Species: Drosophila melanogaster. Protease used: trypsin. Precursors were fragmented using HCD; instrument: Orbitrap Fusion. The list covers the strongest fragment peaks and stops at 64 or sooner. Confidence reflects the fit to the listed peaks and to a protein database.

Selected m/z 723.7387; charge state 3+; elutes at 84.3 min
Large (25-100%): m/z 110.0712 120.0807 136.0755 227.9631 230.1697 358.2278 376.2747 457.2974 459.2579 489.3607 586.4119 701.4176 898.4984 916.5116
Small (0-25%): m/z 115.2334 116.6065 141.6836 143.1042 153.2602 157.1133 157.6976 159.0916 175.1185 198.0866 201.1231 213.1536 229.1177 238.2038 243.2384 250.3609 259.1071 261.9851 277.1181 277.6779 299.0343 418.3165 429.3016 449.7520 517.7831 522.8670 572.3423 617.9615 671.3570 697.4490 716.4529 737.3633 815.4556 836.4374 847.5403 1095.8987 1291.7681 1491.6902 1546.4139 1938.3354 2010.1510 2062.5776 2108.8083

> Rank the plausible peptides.
1. [+229.1629]-QVPFNTYFEVEPLK[+229.1629] 99%

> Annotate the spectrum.
120.0807  Imm-F
136.0755  Imm-Y
201.1231  internal EV-28
229.1177  internal EV
230.1697  cleaved tag
259.1071  internal FE-18
277.1181  internal FE
358.2278  b1
376.2747  y1
429.3016  a2
457.2974  b2
489.3607  y2
586.4119  y3
697.4490  y4-18
701.4176  b4
815.4556  b5
898.4984  b6-18
916.5116  b6

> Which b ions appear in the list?
b1, b2, b4, b5 and b6.

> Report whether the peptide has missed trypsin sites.
None.

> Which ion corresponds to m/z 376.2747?
m/z 376.2747: y1, the last residue (K), charge 1+.